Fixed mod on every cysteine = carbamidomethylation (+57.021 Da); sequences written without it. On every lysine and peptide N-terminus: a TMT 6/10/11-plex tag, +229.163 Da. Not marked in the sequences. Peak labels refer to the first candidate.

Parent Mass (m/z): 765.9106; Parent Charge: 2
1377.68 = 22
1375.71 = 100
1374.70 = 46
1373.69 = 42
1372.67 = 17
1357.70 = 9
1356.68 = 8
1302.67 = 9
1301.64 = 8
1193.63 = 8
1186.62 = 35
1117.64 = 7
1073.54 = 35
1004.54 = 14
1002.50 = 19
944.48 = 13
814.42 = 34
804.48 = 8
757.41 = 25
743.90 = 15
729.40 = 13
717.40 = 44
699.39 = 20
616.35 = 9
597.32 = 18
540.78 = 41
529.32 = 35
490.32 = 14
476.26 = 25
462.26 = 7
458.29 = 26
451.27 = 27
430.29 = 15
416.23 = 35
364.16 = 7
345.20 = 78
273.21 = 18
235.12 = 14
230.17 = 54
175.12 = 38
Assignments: 175.12 -> y1; 451.27 -> y3; 814.42 -> y6; 1002.50 -> y8; 1073.54 -> y9; 1186.62 -> y10; 345.20 -> b1; 458.29 -> b2; 529.32 -> b3; 616.35 -> b4; 717.40 -> b5; 476.26 -> b7^2+; 540.78 -> b8^2+; 1193.63 -> b9; 597.32 -> b9^2+; 699.39 -> b5-H2O; 430.29 -> a2; 235.12 -> int(PH); 364.16 -> int(PHE); 230.17 -> intact tag
Likeliest peptide: DIASTPHELYR (confidence 0.99)
Mods: only the fixed ones
Precursor error: +1.7 ppm
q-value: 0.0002
Protein's organism: Homo sapiens
Observed mass: 1529.807 Da

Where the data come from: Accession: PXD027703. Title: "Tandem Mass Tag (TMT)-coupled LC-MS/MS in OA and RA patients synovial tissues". The sample was obtained from Homo sapiens. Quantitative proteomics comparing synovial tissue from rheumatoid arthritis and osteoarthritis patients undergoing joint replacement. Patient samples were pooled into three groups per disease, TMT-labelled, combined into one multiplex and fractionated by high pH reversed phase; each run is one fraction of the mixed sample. Synovial tissue lysed in SDT buffer (SDS, Tris, DTT), trypsin digestion, TMT labelling, high pH reversed-phase fractionation into fractions, LC-MS/MS on Q Exactive. Recorded for this sample: run type: fraction series; material: synovial tissue; mixed groups: rheumatoid arthritis pools and osteoarthritis pools; extract: high pH reversed-phase peptide fraction. Enzyme used for proteolysis: trypsin. Tandem mass spectra were obtained on Q Exactive by means of HCD fragmentation.